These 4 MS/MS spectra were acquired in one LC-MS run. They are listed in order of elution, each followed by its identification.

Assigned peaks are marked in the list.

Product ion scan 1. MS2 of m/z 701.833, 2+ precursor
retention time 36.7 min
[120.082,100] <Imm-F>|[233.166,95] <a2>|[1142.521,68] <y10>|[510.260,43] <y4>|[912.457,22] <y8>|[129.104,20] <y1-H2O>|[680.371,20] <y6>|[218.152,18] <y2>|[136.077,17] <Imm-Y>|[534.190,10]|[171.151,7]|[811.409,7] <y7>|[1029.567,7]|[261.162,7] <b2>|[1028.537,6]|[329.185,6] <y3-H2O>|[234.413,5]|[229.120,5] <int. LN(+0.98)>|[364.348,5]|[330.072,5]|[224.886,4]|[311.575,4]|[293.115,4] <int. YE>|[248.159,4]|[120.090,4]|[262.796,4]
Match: FLN(+0.98)DTMAVYEAK 99%
From protein: Kallistatin (SERPINA4, P29622)
Stretches of unproven order: F1-L2, N3-D4, A7-V8, Y9-E10, A11-K12

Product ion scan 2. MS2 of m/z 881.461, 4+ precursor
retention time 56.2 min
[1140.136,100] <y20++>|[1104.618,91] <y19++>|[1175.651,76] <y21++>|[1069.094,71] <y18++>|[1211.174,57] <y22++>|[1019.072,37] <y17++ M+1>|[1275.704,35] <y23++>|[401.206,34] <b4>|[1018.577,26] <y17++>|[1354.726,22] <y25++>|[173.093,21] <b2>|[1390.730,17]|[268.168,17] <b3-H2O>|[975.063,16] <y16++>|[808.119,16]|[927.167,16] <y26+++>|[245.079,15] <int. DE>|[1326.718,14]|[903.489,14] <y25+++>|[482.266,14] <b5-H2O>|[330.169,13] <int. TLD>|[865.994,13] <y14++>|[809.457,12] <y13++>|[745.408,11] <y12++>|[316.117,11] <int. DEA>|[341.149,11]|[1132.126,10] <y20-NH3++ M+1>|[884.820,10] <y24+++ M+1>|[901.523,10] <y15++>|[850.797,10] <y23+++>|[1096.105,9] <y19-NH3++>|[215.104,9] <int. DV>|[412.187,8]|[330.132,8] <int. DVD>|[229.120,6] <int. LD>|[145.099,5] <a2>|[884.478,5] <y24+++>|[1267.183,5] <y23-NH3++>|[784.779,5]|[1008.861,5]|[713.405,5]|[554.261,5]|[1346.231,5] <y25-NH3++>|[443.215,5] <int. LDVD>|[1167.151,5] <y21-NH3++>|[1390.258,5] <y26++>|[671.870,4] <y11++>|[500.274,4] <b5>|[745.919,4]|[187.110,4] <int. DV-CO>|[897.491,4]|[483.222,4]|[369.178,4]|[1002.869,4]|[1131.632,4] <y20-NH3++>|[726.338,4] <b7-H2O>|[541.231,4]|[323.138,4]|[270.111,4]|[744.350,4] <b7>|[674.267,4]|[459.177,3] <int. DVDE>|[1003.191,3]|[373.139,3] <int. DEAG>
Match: ATLDVDEAGTEAAAATSFAIKFFSAQTNRHILR 99%
From protein: Kallistatin (SERPINA4, P29622)
Stretches of unproven order: A1-T2, L3-D4, D6-E7, F23-R33

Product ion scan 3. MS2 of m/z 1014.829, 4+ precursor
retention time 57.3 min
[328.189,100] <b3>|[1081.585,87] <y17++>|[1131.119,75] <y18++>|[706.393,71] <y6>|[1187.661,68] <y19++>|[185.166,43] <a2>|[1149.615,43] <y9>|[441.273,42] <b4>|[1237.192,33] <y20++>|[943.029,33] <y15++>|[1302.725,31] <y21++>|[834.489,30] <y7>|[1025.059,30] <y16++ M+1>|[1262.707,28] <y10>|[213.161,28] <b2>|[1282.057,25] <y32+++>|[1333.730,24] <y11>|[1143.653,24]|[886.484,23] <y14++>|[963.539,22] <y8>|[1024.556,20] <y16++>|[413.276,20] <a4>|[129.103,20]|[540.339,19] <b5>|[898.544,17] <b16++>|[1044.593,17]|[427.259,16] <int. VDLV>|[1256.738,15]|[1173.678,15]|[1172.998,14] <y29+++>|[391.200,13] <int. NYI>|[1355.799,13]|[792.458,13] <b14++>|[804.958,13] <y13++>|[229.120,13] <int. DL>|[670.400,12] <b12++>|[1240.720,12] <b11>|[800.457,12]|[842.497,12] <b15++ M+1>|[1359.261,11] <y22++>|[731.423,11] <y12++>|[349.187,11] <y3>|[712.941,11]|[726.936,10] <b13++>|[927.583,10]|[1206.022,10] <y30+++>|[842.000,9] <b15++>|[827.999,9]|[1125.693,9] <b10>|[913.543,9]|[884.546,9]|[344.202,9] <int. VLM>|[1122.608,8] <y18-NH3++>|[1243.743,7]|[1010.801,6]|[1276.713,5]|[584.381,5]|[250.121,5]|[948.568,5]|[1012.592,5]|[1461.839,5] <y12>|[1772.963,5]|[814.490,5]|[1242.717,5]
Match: IVDLVSELKKDVLMVLVNYIYFKALWEKPFISSR 99%
From protein: Kallistatin (SERPINA4, P29622)
Stretches of unproven order: I1-V2, S6-K10, P29-I31, S32-R34

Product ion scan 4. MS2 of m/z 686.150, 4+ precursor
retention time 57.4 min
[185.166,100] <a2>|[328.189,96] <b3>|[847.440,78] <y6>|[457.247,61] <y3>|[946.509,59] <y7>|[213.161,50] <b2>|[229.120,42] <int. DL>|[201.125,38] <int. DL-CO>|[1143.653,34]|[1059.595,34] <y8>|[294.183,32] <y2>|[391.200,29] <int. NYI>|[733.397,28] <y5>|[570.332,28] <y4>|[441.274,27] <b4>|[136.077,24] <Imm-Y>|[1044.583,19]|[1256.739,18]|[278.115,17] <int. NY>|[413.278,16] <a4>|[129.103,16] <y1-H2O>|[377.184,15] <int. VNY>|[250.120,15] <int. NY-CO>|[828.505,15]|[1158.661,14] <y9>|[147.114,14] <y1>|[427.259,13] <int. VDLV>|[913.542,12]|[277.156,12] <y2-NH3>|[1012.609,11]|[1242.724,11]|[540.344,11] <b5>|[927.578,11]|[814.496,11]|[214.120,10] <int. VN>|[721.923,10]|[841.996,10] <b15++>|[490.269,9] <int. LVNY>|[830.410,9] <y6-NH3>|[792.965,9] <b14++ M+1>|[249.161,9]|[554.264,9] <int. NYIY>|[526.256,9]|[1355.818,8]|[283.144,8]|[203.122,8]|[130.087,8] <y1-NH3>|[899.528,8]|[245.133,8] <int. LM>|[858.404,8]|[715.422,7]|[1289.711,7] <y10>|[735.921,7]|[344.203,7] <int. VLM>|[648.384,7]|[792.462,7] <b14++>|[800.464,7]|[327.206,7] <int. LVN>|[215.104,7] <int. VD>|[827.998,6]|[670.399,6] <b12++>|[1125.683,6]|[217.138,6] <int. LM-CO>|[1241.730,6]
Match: IVDLVSELKKDVLMVLVNYIYFK 99%
From protein: Kallistatin (SERPINA4, P29622)
Stretches of unproven order: I1-V2, S6-V12

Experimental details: The sample was obtained from Homo sapiens. Proteins were digested with trypsin. How were the ions fragmented? By HCD.